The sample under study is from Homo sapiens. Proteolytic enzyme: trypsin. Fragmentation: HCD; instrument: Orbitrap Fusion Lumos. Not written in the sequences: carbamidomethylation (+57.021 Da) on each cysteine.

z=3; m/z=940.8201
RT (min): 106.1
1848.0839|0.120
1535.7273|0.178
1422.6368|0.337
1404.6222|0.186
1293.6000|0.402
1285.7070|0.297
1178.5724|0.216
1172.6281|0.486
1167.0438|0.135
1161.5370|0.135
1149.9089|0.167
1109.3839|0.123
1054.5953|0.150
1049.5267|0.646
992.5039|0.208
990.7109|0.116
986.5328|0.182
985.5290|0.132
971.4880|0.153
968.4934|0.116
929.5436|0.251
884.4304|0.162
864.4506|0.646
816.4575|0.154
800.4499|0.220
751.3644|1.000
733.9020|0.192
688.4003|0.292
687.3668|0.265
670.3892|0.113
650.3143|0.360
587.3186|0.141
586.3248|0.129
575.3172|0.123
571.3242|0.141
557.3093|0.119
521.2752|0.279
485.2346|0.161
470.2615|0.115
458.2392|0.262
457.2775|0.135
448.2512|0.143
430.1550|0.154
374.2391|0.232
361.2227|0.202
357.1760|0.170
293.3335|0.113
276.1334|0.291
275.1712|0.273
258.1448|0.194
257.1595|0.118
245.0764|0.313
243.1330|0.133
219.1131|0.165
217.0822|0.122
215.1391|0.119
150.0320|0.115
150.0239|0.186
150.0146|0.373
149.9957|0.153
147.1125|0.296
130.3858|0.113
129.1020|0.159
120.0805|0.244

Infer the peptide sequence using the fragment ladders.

For precursor m/z 940.8201 and charge 3+: neutral mass 2819.438 Da.

y fragments, read from the C-terminus, starting with one water and one proton (19.018):
y1 147.1125: +128.0947 = K
y2 275.1712: +128.0587 = Q
y3 374.2391: +99.0679 = V
y4 521.2752: +147.0361 = M(+15.99)
y5 650.3143: +129.0391 = E
y6 751.3644: +101.0501 = T
y7 864.4506: +113.0862 = L/I
y8 992.5039: +128.0533 = Q
y9 1049.5267: +57.0228 = G
y10 1178.5724: +129.0457 = E
y11 1293.6000: +115.0276 = D
y12 1422.6368: +129.0368 = E
y13 1535.7273: +113.0905 = L/I
Step from the final y ion to the whole peptide (MH+): 1284.72 = a gap (residues unknown)

b series | from N-terminus | start H+ (1.007):
b2 219.1131: +218.1058 = perhaps A + F (order unknown)
b3 276.1334: +57.0203 = G
b(n) 688.4003: +412.2669 = a gap (residues unknown)
b(n) 816.4575: +128.0572 = Q
b(n) 929.5436: +113.0861 = L/I
b(n) 1172.6281: +243.0845 = perhaps D + Q, or E + N, or G + W (order unknown)
b(n) 1285.7070: +113.0789 = L/I

That gives [218.1058]G[412.2669]QL[243.0845]LLEDEGQLTEM[Oxidation]VQK; these steps do not settle the rest. Leu and Ile weigh the same, so both are written L.

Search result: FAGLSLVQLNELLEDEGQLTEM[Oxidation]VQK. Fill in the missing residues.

218.1058 = FA (calculated 218.106)
412.2669 = LSLV (calculated 412.269)
243.0845 = NE (calculated 243.086)
Its calculated mass is 2819.426 Da, and the precursor gives 2819.438.

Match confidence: firm
Assignments:
imm. F: 120.0805
y(1)-H2O: 129.1020
y(1): 147.1125
internal LT: 215.1391
internal ED-CO: 217.0822
b(2): 219.1131
internal EL: 243.1330
internal ED: 245.0764
y(2)-H2O: 257.1595
y(2)-NH3: 258.1448
y(2): 275.1712
b(3): 276.1334
internal LNE: 357.1760
y(3): 374.2391
internal DEGQ: 430.1550
y(4)-CH4SO: 457.2775
b(5)-H2O: 458.2392
internal LNEL: 470.2615
internal QLNE: 485.2346
y(4): 521.2752
b(6)-H2O: 571.3242
y(5): 650.3143
b(7)-H2O: 670.3892
y(6)-CH4SO: 687.3668
b(7): 688.4003
y(6): 751.3644
y(7)-CH4SO: 800.4499
b(8): 816.4575
y(7): 864.4506
b(9): 929.5436
y(9)-CH4SO: 985.5290
y(8): 992.5039
y(9): 1049.5267
y(10)-NH3: 1161.5370
b(11): 1172.6281
y(10): 1178.5724
b(12): 1285.7070
y(11): 1293.6000
y(12)-H2O: 1404.6222
y(12): 1422.6368
y(13): 1535.7273